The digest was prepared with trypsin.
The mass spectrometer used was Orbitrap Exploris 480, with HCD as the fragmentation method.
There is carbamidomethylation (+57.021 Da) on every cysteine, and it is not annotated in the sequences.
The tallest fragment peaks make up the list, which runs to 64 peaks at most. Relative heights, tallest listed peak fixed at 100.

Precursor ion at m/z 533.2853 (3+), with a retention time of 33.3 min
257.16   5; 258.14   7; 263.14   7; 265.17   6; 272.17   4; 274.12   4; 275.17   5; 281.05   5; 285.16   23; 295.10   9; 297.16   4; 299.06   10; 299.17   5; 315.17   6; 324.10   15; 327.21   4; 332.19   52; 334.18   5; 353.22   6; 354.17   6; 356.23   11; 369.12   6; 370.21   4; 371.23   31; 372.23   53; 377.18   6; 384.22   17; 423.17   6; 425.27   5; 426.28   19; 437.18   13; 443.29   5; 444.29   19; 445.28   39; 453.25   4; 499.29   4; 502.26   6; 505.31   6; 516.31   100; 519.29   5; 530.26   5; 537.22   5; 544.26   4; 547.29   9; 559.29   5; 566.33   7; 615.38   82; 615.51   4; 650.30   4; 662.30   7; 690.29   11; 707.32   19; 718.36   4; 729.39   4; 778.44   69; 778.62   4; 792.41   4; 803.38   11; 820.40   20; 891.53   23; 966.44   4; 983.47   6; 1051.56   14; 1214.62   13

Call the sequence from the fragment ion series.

For the precursor at m/z 533.2853 in charge state 3+, the neutral mass is 1596.834 Da.

From a start of water plus a proton (19.018), the y ions read from the C-terminal end:
y2 275.17: +256.15 = a gap, perhaps K + Q
y3 332.19: +57.02 = G
y4 445.28: +113.09 = L/I
y5 516.31: +71.03 = A
y6 615.38: +99.07 = V
y7 778.44: +163.06 = Y
y8 891.53: +113.09 = L/I
y9 1051.56: +160.03 = C(+57.02)
y10 1214.62: +163.06 = Y
Gap between the last y ion and the whole peptide (MH+): 383.22 = an unread stretch

b series, N-terminal end first, starting from the mass of a proton (1.007):
b? 285.16: +284.15 = a gap, perhaps Q + R
b? 384.22: +99.06 = V
b? 547.29: +163.07 = Y
b? 707.32: +160.03 = C(+57.02)
b? 820.40: +113.08 = L/I
b? 983.47: +163.07 = Y

So far the sequence reads <284.15>VYCLYVALG<256.15>, with masses in place of the unread parts. L = Leu or Ile.

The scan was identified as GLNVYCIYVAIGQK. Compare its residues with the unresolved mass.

- GLN: calculated 284.148, observed 284.15
- QK: calculated 256.154, observed 256.15
Whole peptide: calculated 1596.833 Da, measured 1596.834.

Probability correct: 0.99
Interpreted peaks:
257.16 a3
258.14 y2-NH3
263.14 int VY
274.12 int CI
275.17 y2
285.16 b3
299.17 int IGQ
315.17 y3-NH3
324.10 int YC
332.19 y3
334.18 int YVA
370.21 int AIGQ
377.18 int NVY
384.22 b4
423.17 int VYC
437.18 int YCI
445.28 y4
499.29 y5-NH3
516.31 y5
519.29 a5
530.26 b5-NH3
537.22 int NVYC
547.29 b5
615.38 y6
690.29 b6-NH3
707.32 b6
778.44 y7
792.41 a7
803.38 b7-NH3
820.40 b7
891.53 y8
966.44 b8-NH3
983.47 b8
1051.56 y9
1214.62 y10